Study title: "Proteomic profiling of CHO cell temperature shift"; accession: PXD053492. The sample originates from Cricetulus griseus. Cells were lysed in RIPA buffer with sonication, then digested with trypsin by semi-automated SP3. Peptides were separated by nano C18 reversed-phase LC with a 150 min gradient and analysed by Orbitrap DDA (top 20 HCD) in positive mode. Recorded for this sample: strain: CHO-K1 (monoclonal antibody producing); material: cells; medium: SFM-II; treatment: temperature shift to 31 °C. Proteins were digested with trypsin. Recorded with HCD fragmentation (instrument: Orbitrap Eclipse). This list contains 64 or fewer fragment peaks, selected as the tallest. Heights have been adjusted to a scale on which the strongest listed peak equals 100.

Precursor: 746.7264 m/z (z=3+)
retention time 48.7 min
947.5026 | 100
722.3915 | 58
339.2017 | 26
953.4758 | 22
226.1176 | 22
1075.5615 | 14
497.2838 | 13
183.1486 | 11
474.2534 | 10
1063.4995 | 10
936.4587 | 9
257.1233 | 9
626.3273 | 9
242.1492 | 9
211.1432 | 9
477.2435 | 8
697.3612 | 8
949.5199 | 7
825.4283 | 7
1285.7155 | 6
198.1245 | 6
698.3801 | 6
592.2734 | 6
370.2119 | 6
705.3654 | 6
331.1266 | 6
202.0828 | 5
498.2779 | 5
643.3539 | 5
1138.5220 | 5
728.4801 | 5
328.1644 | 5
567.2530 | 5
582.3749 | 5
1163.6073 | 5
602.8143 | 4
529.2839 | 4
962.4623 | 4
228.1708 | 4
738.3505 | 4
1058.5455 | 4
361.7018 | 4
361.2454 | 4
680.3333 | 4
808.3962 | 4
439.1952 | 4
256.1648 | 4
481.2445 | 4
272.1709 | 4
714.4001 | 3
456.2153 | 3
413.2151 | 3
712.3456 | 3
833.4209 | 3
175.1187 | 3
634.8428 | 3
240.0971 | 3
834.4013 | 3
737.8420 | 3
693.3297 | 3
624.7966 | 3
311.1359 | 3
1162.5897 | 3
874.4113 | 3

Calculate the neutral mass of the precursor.
2237.157 Da. Working: subtract the proton mass 1.00728 from the m/z, then multiply by 3.

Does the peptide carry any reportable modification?
Negative.

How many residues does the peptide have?
Length: 19 residues.

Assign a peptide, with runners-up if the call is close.
LQQQQAQQPLQPQPQPQPR, 0.99

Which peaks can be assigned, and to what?
947.50 [y(8)]; 722.39 [y(6)]; 339.20 [int. QPL]; 953.48 [b(8)]; 226.12 [int. QP]; 1075.56 [y(9)]; 497.28 [y(4)]; 183.15 [int. PL-CO]; 474.25 [y(8)++]; 936.46 [b(8)-NH3]; 257.12 [int. QQ]; 626.33 [b(5)]; 242.15 [b(2)]; 211.14 [int. PL]; 697.36 [b(6)]; 825.43 [b(7)]; 1285.72 [y(11)]; 198.12 [int. QP-CO]; 370.21 [b(3)]; 705.37 [y(6)-NH3]; 643.35 [y(11)++]; 1163.61 [b(10)]; 1058.55 [y(9)-NH3]; 361.70 [y(6)++]; 680.33 [b(6)-NH3]; 808.40 [b(7)-NH3]; 481.24 [b(4)-NH3]; 272.17 [y(2)]; 833.42 [y(7)-NH3]; 175.12 [y(1)]; 634.84 [y(11)-NH3++]